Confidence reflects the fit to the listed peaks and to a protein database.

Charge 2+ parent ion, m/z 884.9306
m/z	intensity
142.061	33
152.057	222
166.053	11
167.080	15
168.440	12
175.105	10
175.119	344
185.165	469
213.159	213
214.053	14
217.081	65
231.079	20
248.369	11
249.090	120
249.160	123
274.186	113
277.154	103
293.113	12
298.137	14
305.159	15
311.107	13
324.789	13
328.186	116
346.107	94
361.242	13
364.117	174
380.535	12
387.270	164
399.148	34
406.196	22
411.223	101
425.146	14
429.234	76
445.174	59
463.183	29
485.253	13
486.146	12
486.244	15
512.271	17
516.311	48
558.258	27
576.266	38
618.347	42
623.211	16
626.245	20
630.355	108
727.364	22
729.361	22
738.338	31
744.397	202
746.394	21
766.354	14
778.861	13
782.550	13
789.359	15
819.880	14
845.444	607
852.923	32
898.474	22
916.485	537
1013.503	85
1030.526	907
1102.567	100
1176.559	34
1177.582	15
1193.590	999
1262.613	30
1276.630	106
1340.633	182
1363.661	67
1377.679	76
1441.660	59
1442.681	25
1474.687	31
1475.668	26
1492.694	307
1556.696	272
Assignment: IVDTM[Oxidation]YNATNNELVR (confident)
Elemental formula: C74H121N21O27S
Precursor error: +0.3 ppm
Cleavages seen: 13 of 14
Source protein: Small ribosomal subunit protein eS8 (rps-8, P48156)
Location: 78-92
Neutral mass: 1767.847 Da
Order not fixed by the main ion series: I1-V2
Peaks accounted for: y1 175.119, a2 185.165, b2 213.159, int DT 217.081, int TM[Oxidation]-H2O 231.079, int TM[Oxidation] 249.090, y2 274.186, int M[Oxidation]Y 311.107, b3 328.186, int DTM[Oxidation]-H2O 346.107, int DTM[Oxidation] 364.117, y3 387.270, b4-H2O 411.223, int M[Oxidation]YN 425.146, b4 429.234, int VDTM[Oxidation] 463.183, b5-CH4SO 512.271, y4 516.311, b5-H2O 558.258, b5 576.266, y5 630.355, y6-NH3 727.364, y6 744.397, y13 2+ 778.861, y14-NH3 2+ 819.880, y7 845.444, precursor-CH4SO 2+ 852.923, y8-H2O 898.474, y8 916.485, y9-NH3 1013.503, y9 1030.526, y10-NH3 1176.559, y10 1193.590, y11-CH4SO 1276.630, y11 1340.633, y12-CH4SO 1377.679, y12 1441.660, y13-CH4SO 1492.694, y13 1556.696

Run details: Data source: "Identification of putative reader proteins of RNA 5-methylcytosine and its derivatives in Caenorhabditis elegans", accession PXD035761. Taxon: Caenorhabditis elegans. Experimental condition: material: whole worm lysate, RNA bait pulldown; time: gravid adult; medium: NGM plates with E. coli HB101. Enzyme used for proteolysis: trypsin. Instrument of acquisition: Q Exactive. Processing: isotope clusters collapsed and converted to charge 1; other peaks left as measured.